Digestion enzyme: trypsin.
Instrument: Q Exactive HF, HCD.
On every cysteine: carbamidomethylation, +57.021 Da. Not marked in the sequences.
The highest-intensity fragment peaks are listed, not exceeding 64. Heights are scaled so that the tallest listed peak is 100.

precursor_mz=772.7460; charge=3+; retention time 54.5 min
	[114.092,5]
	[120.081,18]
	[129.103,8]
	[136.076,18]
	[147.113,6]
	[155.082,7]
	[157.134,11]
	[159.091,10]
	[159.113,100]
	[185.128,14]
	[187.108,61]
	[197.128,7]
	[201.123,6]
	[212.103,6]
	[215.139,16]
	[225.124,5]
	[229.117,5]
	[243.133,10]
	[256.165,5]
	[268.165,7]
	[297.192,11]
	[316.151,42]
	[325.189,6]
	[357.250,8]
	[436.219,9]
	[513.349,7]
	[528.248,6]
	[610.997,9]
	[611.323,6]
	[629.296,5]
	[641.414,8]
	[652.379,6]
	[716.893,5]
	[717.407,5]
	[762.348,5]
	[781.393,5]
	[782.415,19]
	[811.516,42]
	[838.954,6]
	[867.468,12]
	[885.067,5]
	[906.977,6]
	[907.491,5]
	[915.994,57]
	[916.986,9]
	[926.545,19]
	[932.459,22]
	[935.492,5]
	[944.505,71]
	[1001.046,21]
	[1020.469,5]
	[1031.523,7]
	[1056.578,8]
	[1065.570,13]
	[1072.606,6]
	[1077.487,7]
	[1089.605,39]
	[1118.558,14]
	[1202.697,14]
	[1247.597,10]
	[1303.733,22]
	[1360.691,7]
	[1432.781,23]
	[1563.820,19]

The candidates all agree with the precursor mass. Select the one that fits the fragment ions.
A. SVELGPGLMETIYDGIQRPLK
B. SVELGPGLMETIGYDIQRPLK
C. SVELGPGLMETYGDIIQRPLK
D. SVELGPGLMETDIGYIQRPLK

Result: A, SVELGPGLMETIYDGIQRPLK.

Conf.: 99%
Labelled peaks: y(1) = 147.113, y(3) = 357.250, y(4) = 513.349, y(5) = 641.414, y(7) = 811.516, y(8) = 926.545, y(9) = 1089.605, y(10) = 1202.697, y(11) = 1303.733, y(11)(2+) = 652.379, y(12) = 1432.781, y(12)(2+) = 716.893, y(13) = 1563.820, y(13)(2+) = 782.415, y(14)(2+) = 838.954, y(15)(2+) = 867.468, y(16)(2+) = 915.994, y(17)(2+) = 944.505, y(18)(2+) = 1001.046, y(19)(2+) = 1065.570, b(2) = 187.108, b(3) = 316.151, y(1)-H2O = 129.103, y(17)-H2O(2+) = 935.492, a(2) = 159.113, int(GP) = 155.082, int(TI-H2O) = 197.128, int(VE-CO) = 201.123, int(GPG) = 212.103, int(TI) = 215.139, int(EL-H2O) = 225.124, int(VE) = 229.117, int(EL) = 243.133, int(LGP) = 268.165, int(LGPG) = 325.189, int(PGLME) = 528.248, int(PGLMET) = 629.296, imm Y = 136.076